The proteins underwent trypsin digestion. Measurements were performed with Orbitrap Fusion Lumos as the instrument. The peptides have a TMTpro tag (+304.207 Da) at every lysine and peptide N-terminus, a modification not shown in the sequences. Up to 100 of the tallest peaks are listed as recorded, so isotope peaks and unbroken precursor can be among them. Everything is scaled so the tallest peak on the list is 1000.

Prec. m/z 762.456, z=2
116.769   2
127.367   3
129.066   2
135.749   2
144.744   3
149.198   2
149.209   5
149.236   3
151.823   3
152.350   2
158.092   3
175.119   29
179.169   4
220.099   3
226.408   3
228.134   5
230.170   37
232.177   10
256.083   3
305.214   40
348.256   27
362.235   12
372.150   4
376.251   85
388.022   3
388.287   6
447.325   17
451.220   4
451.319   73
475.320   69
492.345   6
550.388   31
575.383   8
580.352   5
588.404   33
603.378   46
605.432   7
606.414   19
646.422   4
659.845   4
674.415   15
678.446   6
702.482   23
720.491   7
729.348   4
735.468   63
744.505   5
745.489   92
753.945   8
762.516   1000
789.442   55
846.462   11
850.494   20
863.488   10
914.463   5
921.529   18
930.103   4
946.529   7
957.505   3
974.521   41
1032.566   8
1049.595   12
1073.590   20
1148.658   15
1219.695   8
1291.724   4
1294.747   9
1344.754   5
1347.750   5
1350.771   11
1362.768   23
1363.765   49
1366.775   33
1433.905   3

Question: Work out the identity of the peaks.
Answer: 451.32 -> y1 | 550.39 -> y2 | 678.45 -> y3 | 735.47 -> y4 | 850.49 -> y5 | 921.53 -> y6 | 1049.60 -> y7 | 1148.66 -> y8 | 376.25 -> b1 | 475.32 -> b2 | 603.38 -> b3 | 674.42 -> b4 | 789.44 -> b5 | 846.46 -> b6 | 974.52 -> b7 | 1073.59 -> b8 | 1032.57 -> y7-NH3 | 348.26 -> a1 | 447.33 -> a2 | 575.38 -> a3 | 646.42 -> a4 | 946.53 -> a7 | 753.95 -> parent-NH3++ | 228.13 -> VQ internal | 372.15 -> QADG internal | 305.21 -> whole tag

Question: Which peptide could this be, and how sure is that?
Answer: AVQADGQVK (secure)

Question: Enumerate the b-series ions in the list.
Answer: b1, b2, b3, b4, b5, b6, b7 and b8.

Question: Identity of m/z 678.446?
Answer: m/z 678.446 is due to y3, that is, the last 3 residues (QVK), charge 1+.

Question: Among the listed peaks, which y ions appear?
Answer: y1, y2, y3, y4, y5, y6, y7 and y8.